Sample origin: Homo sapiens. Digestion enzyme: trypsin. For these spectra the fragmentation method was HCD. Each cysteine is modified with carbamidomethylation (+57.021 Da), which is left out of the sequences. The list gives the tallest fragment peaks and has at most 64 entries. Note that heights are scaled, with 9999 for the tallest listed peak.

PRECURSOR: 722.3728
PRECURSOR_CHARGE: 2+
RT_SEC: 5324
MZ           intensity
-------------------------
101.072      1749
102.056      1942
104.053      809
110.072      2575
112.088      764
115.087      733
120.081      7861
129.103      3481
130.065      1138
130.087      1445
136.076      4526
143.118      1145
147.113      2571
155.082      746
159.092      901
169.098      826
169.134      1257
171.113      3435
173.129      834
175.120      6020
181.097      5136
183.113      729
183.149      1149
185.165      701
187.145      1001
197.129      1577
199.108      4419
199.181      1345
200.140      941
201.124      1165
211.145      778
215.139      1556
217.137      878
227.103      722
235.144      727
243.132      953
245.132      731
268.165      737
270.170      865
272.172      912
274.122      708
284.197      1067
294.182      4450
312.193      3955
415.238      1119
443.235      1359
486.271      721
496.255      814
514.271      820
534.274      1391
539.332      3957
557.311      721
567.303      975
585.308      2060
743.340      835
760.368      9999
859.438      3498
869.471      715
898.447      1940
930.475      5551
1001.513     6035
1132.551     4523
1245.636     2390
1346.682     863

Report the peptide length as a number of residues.
13 amino acid residues.

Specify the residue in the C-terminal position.
Arginine, R.

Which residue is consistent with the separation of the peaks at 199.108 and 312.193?
The peaks are 113.085 apart, matching leucine or isoleucine (L/I) with residue mass 113.084.

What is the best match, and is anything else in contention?
PTLMAAVPEIMDR
Confidence: 0.99

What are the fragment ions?
102.06 Imm-E, 104.05 Imm-M, 112.09 Imm-R-NH3, 169.13 int VP-CO, 171.11 a2, 175.12 y1, 181.10 b2-H2O, 187.15 int TL-CO, 197.13 int VP, 199.11 b2, 215.14 int TL, 217.14 int LM-CO, 227.10 int PE, 245.13 int LM, 268.17 int AVP, 274.12 int MAA, 284.20 a3, 294.18 b3-H2O, 312.19 b3, 415.24 a4, 443.24 b4, 496.26 b5-H2O, 514.27 b5, 534.27 y4, 557.31 a6, 567.30 b6-H2O, 585.31 b6, 743.34 y6-NH3, 760.37 y6, 859.44 y7, 930.48 y8, 1001.51 y9, 1132.55 y10, 1245.64 y11, 1346.68 y12

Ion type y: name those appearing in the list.
y1, y4, y6, y7, y8, y9, y10, y11 and y12.